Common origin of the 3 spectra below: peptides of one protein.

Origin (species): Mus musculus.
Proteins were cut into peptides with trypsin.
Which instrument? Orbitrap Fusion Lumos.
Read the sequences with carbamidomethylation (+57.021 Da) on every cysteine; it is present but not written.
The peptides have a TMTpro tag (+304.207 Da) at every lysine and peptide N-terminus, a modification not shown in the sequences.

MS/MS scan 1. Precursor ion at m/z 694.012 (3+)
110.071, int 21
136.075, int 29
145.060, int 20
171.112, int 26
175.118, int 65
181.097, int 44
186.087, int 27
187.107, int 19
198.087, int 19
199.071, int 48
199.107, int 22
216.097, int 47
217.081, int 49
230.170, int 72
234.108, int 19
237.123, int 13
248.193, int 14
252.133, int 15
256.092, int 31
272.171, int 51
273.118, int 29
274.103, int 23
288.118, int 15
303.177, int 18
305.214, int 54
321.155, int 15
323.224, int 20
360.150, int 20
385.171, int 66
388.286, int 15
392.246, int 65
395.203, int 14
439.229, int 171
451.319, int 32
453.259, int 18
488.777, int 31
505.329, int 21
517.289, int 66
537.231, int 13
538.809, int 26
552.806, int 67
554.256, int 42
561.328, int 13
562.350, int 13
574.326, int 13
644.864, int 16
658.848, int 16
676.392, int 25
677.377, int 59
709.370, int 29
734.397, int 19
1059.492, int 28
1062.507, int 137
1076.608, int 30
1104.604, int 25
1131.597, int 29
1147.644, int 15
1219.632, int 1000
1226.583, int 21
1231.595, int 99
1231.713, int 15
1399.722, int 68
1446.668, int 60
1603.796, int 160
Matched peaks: 234.108 y2+ +QS | 453.259 b6++ | 488.777 b7++ +A | 517.289 b8++ +G | 1104.604 b9+ +A | 552.806 b9++ | 1219.632 b10+ +D | 658.848 b11++ +P | 709.370 b12++ +T | 1603.796 b14+ +AD | 216.097 y2-H2O+ | 217.081 y2-NH3+ | 273.118 y3-H2O+ | 274.103 y3-NH3+ | 360.150 y4-H2O+ | 1399.722 b12-H2O+ | 1076.608 a9+ | 145.060 int(GS) | 171.112 int(PT-CO) | 181.097 int(PT-H2O) | 186.087 int(GQ) | 187.107 int(VS) | 199.107 int(PT) | 288.118 int(TAD) | 385.171 int(ADPT) | 305.214 tag ion
Best candidate: RAQTGSAGADPTADVSGQS, 99%

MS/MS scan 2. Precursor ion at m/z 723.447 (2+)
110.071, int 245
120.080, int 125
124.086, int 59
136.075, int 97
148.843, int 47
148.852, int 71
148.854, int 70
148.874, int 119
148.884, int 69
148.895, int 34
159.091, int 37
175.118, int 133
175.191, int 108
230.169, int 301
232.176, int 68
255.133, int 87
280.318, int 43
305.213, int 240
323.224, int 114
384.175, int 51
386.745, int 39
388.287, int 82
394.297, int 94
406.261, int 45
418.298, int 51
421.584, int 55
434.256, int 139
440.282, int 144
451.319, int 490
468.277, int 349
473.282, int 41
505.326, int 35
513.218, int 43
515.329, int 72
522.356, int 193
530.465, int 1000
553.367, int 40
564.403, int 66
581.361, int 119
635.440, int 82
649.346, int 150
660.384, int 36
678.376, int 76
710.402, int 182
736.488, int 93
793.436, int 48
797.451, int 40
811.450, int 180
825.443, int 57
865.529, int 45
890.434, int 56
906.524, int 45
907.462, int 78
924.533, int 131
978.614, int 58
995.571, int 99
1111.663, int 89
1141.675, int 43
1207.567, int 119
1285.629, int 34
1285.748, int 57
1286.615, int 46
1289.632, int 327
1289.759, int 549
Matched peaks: 451.319 y1+ +K | 522.356 y2+ +A | 635.440 y3+ +L | 736.488 y4+ +T | 865.529 y5+ +E | 978.614 y6+ +I | 468.277 b1+ +Y | 581.361 b2+ +I | 710.402 b3+ +E | 811.450 b4+ +T | 924.533 b5+ +L | 995.571 b6+ +A | 505.326 y2-NH3+ | 793.436 b4-H2O+ | 906.524 b5-H2O+ | 440.282 a1+ | 553.367 a2+ | 136.075 imm Y | 305.213 tag ion
Best candidate: YIETLAK, 99%
Likely also present: EPFFHGQDNYDQLVR (3+, m/z 723.69): 175.118 y1+ | 515.329 y4+ | 678.376 b3+ | 825.443 b4+ | 907.462 y7+ | 1207.567 y10+

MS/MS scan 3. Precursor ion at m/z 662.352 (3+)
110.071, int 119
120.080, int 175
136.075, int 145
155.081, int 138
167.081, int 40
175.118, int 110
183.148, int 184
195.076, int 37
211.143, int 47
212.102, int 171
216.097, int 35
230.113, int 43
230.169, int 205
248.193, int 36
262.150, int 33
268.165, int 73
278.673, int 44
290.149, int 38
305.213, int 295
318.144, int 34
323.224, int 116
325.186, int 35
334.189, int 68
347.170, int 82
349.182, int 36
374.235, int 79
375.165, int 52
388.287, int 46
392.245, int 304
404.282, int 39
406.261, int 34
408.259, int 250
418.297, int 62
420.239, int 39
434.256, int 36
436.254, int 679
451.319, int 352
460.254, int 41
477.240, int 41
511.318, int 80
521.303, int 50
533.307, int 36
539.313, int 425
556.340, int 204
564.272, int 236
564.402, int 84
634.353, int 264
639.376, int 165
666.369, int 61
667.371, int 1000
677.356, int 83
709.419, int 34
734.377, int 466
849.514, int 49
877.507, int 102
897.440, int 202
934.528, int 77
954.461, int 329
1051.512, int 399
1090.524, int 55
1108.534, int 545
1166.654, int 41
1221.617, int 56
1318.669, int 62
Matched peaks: 175.118 y1+ +R | 262.150 y2+ +S | 349.182 y3+ +S | 477.240 y4+ +Q | 564.272 y5+ +S | 677.356 y6+ +I | 734.377 y7+ +G | 897.440 y8+ +Y | 954.461 y9+ +G | 1051.512 y10+ +P | 1108.534 y11+ +G | 1221.617 y12+ +L | 1318.669 y13+ +P | 392.245 b1+ +S | 539.313 b2+ +F | 667.371 b3+ +Q | 877.507 b5+ +PL | 934.528 b6+ +G | 1090.524 y11-H2O+ | 521.303 b2-H2O+ | 511.318 a2+ | 639.376 a3+ | 849.514 a5+ | 155.081 int(GP) | 183.148 int(PL-CO) | 211.143 int(PL) | 212.102 int(GPG) | 216.097 int(SQ) | 268.165 int(PLG) | 318.144 int(PGY) | 325.186 int(LGPG) | 375.165 int(GPGY) | 120.080 imm F | 136.075 imm Y | 305.213 tag ion
Best candidate: SFQPLGPGYGISQSSR, 99%

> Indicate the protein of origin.
CLIP-associating protein 2 (Clasp2, Q8BRT1).

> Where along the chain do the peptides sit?
SFQPLGPGYGISQSSR (551-566), YIETLAK (791-797), RAQTGSAGADPTADVSGQS (1268-1286).

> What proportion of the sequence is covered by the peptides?
42 of 1286 residues (3%).